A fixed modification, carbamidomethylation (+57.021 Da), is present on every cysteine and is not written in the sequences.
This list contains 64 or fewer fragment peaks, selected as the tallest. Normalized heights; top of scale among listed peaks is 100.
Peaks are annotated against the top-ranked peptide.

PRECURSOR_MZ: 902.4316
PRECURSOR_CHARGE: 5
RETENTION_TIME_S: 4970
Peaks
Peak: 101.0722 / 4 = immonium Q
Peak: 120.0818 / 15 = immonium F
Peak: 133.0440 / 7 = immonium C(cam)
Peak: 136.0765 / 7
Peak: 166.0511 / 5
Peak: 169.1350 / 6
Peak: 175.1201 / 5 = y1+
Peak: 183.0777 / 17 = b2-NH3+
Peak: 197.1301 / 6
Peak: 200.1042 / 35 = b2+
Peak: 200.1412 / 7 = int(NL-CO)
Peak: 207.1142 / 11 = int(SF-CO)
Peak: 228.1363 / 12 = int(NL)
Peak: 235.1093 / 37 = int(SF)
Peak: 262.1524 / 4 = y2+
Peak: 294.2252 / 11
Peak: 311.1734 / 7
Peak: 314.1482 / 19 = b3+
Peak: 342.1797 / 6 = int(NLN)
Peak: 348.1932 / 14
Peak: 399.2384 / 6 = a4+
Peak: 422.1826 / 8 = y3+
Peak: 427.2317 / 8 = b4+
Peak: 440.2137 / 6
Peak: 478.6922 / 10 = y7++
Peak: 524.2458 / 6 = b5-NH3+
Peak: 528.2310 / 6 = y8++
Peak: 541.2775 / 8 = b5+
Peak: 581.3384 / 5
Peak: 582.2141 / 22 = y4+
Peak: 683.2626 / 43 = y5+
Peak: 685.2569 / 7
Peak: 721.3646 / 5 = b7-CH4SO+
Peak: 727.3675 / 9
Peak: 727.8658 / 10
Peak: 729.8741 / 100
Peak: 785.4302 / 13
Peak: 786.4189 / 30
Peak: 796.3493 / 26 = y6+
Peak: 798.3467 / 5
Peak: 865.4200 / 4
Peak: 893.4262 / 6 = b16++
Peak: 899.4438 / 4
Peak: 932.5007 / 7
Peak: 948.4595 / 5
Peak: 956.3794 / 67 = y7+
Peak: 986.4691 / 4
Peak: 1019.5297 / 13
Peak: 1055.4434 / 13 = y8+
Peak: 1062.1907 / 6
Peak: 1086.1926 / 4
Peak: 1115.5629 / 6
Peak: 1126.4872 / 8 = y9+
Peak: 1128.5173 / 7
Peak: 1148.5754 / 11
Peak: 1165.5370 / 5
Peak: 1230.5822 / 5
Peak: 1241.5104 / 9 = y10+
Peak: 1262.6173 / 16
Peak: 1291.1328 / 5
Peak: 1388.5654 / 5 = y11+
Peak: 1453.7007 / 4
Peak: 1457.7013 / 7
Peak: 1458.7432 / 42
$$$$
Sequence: AQNLNPM(ox)VDVKVDTEDIEKKPESFFTQFDAVCLTCCSR [probable, 90%]
Modified residues: oxidation on M7 | Chemical formula: C192H303N51O66S4 | Calculated monoisotopic mass: 4507.0804 Da | Precursor error: +9.1 ppm | Share of listed intensity explained: 52% | Protein: SUMO-activating enzyme subunit 1 (SAE1, Q9UBE0) | Neutral mass: 4507.122 Da

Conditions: Taxonomy: Homo sapiens. The sample: extract: whole proteome; method: triplex SILAC (light/medium/heavy), basic reversed-phase fractionation, Q Exactive; silac mix: light DMSO, medium lenalidomide 1 uM, heavy lenalidomide 10 uM; fraction: 17. The digestion used trypsin. The data were collected using HCD fragmentation.